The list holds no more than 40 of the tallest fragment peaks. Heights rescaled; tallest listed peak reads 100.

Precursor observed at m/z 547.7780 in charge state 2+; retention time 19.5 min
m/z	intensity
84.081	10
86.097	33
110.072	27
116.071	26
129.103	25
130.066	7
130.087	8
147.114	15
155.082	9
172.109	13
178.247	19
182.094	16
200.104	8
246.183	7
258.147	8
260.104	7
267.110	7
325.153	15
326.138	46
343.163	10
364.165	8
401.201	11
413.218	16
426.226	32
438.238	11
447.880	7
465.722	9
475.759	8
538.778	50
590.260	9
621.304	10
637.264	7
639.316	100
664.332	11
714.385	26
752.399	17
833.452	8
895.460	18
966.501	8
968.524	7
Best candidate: QAE[Methyl]LPEHEK
Certainty: probable
Elemental formula: C47H75N13O17
Monoisotopic mass: 1093.5404 Da
Cleavages seen: 6 of 8
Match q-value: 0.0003
Observed mass: 1093.541 Da
Annotation: {"147.114": "y1", "413.218": "y3", "639.316": "y5", "752.399": "y6", "895.460": "y7", "966.501": "y8", "200.104": "b2", "343.163": "b3", "129.103": "y1-H2O", "130.087": "y1-NH3", "258.147": "y2-H2O", "621.304": "y5-H2O", "182.094": "b2-H2O", "325.153": "b3-H2O", "326.138": "b3-NH3", "438.238": "b4-H2O", "664.332": "b6-H2O", "401.201": "b7-H2O++", "465.722": "b8-H2O++", "172.109": "a2", "538.778": "precursor-H2O++", "267.110": "int(EH)", "364.165": "int(PEH)", "84.081": "imm(K-NH3)", "86.097": "imm(L/I)", "110.072": "imm(H)"}

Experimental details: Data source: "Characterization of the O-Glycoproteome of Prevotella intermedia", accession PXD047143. Sample: Prevotella intermedia ATCC 25611 = DSM 20706. Sample conditions: strain: ATCC 25611. The proteins underwent trypsin digestion. These spectra were measured on Orbitrap Fusion Lumos.